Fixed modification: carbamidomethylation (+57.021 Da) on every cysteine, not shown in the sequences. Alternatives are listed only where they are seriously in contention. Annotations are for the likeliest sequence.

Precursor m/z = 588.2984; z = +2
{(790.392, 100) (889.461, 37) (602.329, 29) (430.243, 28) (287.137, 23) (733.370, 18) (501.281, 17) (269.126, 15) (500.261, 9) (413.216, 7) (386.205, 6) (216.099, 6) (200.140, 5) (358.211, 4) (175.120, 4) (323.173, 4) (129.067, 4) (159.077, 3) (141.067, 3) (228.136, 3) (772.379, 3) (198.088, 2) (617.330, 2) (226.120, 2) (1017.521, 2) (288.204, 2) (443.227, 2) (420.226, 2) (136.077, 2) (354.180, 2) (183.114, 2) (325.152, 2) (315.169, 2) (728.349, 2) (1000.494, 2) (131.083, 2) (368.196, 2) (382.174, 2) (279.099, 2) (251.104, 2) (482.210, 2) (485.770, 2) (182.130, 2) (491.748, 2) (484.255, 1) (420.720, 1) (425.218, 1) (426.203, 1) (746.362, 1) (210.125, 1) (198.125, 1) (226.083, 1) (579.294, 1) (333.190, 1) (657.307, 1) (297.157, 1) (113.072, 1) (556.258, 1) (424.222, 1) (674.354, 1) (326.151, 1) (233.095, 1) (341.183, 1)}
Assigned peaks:
a2 131.083
b2-H2O 141.067
b2 159.077
y1 175.120
internal SQ-H2O 198.088
internal QV-CO 200.140
internal SQ 216.099
internal APG 226.120
internal QV 228.136
internal MT 233.095
b3-H2O 269.126
b3 287.137
internal SQV-H2O 297.157
internal SQV 315.169
y3 333.190
a4 358.211
b4-H2O 368.196
b4 386.205
y4-NH3 413.216
b5-H2O 425.218
b5-NH3 426.203
y4 430.243
b5 443.227
y5-NH3 484.255
y10-H2O^2 500.261
y5 501.281
b6-H2O 556.258
precursor-H2O^2 579.294
y6 602.329
b7-H2O 657.307
b8-H2O 728.349
y7 733.370
b8 746.362
y8-H2O 772.379
y8 790.392
y9 889.461
y10-NH3 1000.494
y10 1017.521
Putative peptide: ASQVGMTAPGTR 99%
Chemical formula: C47H82N16O17S
Error: +4.9 ppm
Protein: Calponin-2 (CNN2, Q99439)
Residues: 216-227
Species: Homo sapiens
Observed mass: 1174.582 Da

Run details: Species of origin: Homo sapiens. Method used for fragmentation: HCD.